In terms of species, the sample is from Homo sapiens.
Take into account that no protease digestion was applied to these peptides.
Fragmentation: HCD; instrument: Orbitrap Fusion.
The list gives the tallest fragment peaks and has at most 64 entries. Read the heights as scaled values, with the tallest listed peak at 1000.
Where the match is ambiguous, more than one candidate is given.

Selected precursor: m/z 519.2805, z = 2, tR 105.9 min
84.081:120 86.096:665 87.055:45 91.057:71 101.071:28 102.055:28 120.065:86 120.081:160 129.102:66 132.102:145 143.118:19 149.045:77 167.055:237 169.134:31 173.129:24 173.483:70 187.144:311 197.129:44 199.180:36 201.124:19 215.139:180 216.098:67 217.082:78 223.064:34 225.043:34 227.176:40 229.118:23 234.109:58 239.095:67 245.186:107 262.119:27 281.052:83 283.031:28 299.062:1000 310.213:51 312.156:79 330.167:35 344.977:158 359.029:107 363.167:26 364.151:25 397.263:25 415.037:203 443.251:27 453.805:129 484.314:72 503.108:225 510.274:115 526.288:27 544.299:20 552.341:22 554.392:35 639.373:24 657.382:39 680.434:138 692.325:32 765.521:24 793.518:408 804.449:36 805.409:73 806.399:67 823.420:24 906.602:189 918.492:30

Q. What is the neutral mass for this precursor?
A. 1036.546 Da, which is the difference m/z − 1.00728 multiplied by 2.

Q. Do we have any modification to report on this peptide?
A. No modification to report.

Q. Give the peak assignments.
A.
120.065  y(1)+
234.109  y(2)+
823.420  y(7)+
215.139  b(2)+
443.251  b(4)+
544.299  b(5)+
657.382  b(6)+
804.449  b(7)+
918.492  b(8)+
102.055  y(1)-H2O+
216.098  y(2)-H2O+
217.082  y(2)-NH3+
363.167  y(3)-H2O+
364.151  y(3)-NH3+
692.325  y(6)-H2O+
805.409  y(7)-H2O+
806.399  y(7)-NH3+
197.129  b(2)-H2O+
310.213  b(3)-H2O+
526.288  b(5)-H2O+
639.373  b(6)-H2O+
187.144  a(2)+
510.274  precursor-H2O++
312.156  int(IDT-H2O)
330.167  int(IDT)
86.096  imm. L/I
87.055  imm. N
120.081  imm. F

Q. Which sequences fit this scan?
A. TLIDTLFNT
Match confidence: firm
Probably co-isolated: KLLEPVLLL, charge 2, m/z 519.35; its peaks: y(1)+ 132.102, y(2)+ 245.186, b(4)+ 484.314, y(5)+ 554.392, b(6)+ 680.434, b(7)+ 793.518, b(8)+ 906.602